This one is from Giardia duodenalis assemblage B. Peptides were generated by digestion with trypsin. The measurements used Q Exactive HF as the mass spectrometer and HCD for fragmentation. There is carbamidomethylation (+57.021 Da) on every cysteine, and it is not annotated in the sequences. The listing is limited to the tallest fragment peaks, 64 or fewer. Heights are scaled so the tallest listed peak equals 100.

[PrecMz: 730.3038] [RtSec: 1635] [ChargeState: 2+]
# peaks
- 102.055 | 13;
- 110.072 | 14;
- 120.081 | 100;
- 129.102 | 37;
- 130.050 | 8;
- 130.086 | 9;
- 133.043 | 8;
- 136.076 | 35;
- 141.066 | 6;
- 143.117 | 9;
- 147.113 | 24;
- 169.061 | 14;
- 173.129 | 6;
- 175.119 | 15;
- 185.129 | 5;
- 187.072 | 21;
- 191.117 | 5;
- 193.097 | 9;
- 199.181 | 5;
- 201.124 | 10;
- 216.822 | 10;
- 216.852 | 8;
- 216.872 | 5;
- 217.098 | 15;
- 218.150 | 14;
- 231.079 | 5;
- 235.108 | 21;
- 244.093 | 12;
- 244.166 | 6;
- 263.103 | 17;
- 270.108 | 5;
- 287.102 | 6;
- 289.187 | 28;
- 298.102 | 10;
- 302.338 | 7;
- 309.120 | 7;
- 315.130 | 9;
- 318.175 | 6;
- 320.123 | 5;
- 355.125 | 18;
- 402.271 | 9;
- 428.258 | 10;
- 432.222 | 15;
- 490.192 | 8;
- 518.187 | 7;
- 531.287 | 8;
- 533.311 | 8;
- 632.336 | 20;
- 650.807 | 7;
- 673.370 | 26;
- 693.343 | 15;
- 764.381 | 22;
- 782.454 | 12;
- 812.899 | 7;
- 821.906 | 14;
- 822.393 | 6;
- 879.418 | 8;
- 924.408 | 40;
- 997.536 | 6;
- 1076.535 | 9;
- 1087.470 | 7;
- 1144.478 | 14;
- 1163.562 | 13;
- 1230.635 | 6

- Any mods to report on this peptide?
  No reportable modification.

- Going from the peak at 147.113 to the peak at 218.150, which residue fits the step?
  Gap: 71.037 | Match: alanine (A) | Residue mass: 71.037

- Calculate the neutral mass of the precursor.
  With 1.00728 as the proton mass, (m/z − 1.00728) × 2 = 1458.593 Da.

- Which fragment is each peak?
  924.408 y8; 129.102 y1-H2O; 136.076 imm. Y; 289.187 y3; 147.113 y1; 764.381 y7; 187.072 b2; 355.125 b4-H2O; 693.343 y6; 218.150 y2; 169.061 b2-H2O; 102.055 a1; 244.093 int(GEG); 201.124 y2-NH3; 298.102 b3-H2O; 130.086 y1-NH3; 402.271 y4; 133.043 imm. C(cam); 533.311 y5; 1087.470 y9; 518.187 b5-H2O

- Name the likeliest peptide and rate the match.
  EGEGYCACMIAAK - 0.99

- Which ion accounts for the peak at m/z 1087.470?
  That's y9 at m/z 1087.470, in other words the last 9 residues (YCACMIAAK), charge 1+.